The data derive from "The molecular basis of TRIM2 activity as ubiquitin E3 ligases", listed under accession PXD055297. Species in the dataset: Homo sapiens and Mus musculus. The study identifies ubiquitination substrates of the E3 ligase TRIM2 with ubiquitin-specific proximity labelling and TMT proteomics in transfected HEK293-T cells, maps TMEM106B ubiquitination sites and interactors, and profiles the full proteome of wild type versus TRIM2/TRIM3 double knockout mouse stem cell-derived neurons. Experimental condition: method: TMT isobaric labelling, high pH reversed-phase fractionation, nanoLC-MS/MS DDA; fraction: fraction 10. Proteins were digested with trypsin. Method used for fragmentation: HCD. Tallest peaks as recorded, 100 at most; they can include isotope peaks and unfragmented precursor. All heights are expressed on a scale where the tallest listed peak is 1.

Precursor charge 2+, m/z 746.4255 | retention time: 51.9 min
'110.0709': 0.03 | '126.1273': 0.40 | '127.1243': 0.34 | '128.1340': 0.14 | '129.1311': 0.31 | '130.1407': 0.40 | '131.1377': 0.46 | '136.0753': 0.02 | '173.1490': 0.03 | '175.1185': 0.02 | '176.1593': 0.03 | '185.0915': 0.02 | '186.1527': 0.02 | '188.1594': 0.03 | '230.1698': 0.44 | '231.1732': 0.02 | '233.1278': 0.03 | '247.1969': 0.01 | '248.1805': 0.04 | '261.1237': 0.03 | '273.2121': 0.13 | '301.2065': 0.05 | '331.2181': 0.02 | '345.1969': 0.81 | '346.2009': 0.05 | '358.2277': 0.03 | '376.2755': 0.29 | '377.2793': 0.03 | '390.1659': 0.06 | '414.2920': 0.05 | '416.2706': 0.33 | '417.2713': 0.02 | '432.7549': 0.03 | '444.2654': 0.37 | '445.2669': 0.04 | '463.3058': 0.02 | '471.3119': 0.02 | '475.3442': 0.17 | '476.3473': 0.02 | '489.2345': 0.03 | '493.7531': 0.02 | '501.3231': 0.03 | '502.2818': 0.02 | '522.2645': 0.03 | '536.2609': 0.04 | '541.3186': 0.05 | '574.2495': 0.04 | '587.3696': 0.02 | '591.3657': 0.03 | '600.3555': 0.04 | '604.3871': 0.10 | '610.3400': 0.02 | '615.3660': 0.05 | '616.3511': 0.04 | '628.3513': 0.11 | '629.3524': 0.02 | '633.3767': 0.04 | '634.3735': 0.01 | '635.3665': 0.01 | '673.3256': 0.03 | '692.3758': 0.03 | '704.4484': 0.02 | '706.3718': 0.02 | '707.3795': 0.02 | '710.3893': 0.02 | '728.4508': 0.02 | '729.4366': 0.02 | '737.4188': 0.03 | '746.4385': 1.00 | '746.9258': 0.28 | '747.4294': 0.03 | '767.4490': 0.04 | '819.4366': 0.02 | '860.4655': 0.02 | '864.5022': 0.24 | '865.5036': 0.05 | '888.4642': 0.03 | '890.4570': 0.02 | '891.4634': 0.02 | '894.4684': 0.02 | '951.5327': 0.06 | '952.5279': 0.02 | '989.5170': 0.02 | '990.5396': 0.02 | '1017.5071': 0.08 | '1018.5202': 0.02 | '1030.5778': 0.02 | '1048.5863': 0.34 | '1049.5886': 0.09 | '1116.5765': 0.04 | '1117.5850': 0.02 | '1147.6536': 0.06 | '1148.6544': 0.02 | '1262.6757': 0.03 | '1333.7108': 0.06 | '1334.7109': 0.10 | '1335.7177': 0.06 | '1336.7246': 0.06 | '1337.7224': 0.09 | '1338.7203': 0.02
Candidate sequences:
1. [+229.1629]-DVPSPYEVK[+229.1629] - confident
Elemental formula: C63[13C]8H112N12[15N]2O20; Theoretical neutral mass: 1490.8386 Da; Mass error: -1.5 ppm; Matched intensity: 69%
Peak labels: {"126.1273": "reporter", "127.1243": "reporter", "128.1340": "reporter", "129.1311": "reporter", "130.1407": "reporter", "131.1377": "reporter", "136.0753": "imm Y", "185.0915": "int PS", "230.1698": "cleaved tag", "231.1732": "cleaved tag 13C", "233.1278": "int PY-28", "261.1237": "int PY", "345.1969": "b1", "346.2009": "b1 13C", "376.2755": "y1", "377.2793": "y1 13C", "390.1659": "int PYE", "416.2706": "a2", "417.2713": "a2 13C", "432.7549": "y5(2+)", "444.2654": "b2", "445.2669": "b2 13C", "475.3442": "y2", "476.3473": "y2 13C", "489.2345": "int PYEV", "541.3186": "b3", "574.2495": "int PSPYE", "600.3555": "a4", "604.3871": "y3", "610.3400": "b4-18", "628.3513": "b4", "629.3524": "b4 13C", "737.4188": "prec-18(2+)", "767.4490": "y4", "860.4655": "a6", "864.5022": "y5", "865.5036": "y5 13C", "888.4642": "b6", "951.5327": "y6", "952.5279": "y6 13C", "989.5170": "a7", "1017.5071": "b7", "1030.5778": "y7-18", "1048.5863": "y7", "1049.5886": "y7 13C", "1116.5765": "b8", "1117.5850": "b8 13C", "1147.6536": "y8", "1148.6544": "y8 13C"}